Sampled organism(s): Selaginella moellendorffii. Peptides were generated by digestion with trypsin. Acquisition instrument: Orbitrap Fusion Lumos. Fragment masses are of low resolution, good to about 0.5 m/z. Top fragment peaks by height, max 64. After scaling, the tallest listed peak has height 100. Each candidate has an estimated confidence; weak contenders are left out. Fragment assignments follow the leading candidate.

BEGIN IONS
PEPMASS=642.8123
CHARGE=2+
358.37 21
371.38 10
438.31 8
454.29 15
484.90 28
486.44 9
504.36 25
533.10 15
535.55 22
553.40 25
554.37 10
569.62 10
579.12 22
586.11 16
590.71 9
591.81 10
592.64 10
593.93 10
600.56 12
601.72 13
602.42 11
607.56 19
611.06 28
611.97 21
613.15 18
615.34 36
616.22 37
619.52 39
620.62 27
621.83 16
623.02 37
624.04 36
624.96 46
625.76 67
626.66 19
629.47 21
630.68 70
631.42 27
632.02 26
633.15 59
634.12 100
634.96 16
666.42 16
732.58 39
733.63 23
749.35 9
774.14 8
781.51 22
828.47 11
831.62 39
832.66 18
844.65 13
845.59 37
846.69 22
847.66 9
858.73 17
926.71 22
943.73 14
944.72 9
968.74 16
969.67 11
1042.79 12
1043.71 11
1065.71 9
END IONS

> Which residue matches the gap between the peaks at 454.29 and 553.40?
The two peaks differ by 99.11; this matches valine (V), residue mass 99.07.

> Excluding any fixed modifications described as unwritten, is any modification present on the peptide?
None to report.

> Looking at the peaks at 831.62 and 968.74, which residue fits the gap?
Gap: 137.12 | Match: histidine (H) | Residue mass: 137.06

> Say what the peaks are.
454.29: b5+, 484.90: y8++, 504.36: y4+, 535.55: y9++ or b6-H2O+, 553.40: b6+, 554.37: b6+ isotope, 579.12: y10++, 602.42: y5-NH3+, 619.52: y5+, 634.12: p-H2O++, 666.42: b7+, 732.58: y6+, 733.63: y6+ isotope, 781.51: b8+, 831.62: y7+, 832.66: y7+ isotope, 968.74: y8+, 969.67: y8+ isotope

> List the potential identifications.
GASTHVLDEAER - 0.99

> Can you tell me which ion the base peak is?
m/z 634.12, ion p-H2O++, the whole peptide after loss of water.

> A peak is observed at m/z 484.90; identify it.
The ion y8++ gives the peak at m/z 484.90; it corresponds to the last 8 residues (HVLDEAER), charge 2+.

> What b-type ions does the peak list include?
b5, b6, b7 and b8.